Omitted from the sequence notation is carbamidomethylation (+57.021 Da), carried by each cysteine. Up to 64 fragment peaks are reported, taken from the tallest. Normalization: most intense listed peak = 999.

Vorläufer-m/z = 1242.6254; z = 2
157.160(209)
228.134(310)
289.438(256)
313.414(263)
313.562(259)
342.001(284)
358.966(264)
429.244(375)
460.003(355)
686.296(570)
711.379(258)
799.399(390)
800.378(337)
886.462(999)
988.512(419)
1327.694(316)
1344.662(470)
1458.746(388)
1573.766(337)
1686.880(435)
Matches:
#1 VQEEAEILDIQTQTPLNDQATK (low, 60%)
Precursor neutral mass: 2483.236 Da
Annotated peaks: y8 886.462, y12 1344.662, b2 228.134, b6 686.296, b7 799.399, y4-H2O 429.244

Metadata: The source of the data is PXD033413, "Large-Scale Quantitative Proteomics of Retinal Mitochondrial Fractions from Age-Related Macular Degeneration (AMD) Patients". Sample from Homo sapiens. Experimental condition: material: retinal pigment epithelium, organelle-enriched fraction; clinical group: early AMD (Minnesota Grading System stage 2). Protease used: trypsin. Source instrument: Orbitrap Fusion Lumos.